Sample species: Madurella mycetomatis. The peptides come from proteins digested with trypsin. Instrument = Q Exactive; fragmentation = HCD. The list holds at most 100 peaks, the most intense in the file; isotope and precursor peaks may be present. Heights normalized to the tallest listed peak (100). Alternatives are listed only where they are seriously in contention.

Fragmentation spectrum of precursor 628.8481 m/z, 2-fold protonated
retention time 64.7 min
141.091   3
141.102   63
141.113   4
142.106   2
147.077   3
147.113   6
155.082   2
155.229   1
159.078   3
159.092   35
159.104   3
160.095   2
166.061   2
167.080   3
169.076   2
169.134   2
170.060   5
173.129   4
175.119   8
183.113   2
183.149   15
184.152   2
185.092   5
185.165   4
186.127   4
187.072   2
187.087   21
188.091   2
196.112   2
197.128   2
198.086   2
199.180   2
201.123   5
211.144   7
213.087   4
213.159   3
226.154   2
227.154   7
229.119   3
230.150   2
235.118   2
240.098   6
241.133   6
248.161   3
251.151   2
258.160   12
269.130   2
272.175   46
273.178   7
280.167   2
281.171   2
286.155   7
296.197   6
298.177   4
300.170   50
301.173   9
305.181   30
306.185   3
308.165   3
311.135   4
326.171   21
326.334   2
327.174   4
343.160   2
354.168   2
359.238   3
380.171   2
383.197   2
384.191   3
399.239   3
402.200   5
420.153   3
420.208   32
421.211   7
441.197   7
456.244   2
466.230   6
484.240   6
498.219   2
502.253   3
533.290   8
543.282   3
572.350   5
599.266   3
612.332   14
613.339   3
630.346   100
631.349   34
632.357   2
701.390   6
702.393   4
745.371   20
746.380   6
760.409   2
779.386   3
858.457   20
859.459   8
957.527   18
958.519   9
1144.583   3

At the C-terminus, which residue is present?
That is lysine (K).

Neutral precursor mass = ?
It is 1255.682 Da, since (m/z − 1.00728) × 2 gives that value.

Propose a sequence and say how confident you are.
IWVIDPIDGTK
Chance of being right: 0.99

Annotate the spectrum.
147.113 = y1; 159.078 = int. GT; 159.092 = Imm-W; 160.095 = Imm-W 13C; 183.149 = int. PI-28; 184.152 = int. PI-28 13C; 185.092 = int. DP-28; 185.165 = int. VI-28; 201.123 = int. ID-28; 211.144 = int. PI; 213.087 = int. DP; 213.159 = int. VI; 229.119 = int. ID; 230.150 = y2-18; 248.161 = y2; 258.160 = int. WV-28; 272.175 = a2; 273.178 = a2 13C; 286.155 = int. WV; 300.170 = b2; 301.173 = b2 13C; 305.181 = y3; 306.185 = y3 13C; 326.171 = int. IDP; 327.174 = int. IDP 13C; 399.239 = b3; 402.200 = y4-18; 420.208 = y4; 421.211 = y4 13C; 441.197 = int. DPID; 484.240 = int. PIDGT; 533.290 = y5; 612.332 = y6-18; 613.339 = y6-18 13C; 745.371 = y7; 746.380 = y7 13C; 858.457 = y8; 859.459 = y8 13C; 957.527 = y9

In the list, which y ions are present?
y1, y2, y3, y4, y5, y7, y8 and y9.

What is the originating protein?
3'(2'),5'-bisphosphate nucleotidase (MMYC01_200072, A0A150ATW9), residues 131 to 141.

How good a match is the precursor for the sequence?
m/z (calc) = 628.8479; error = +0.3 ppm.

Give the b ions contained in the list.
b2 and b3.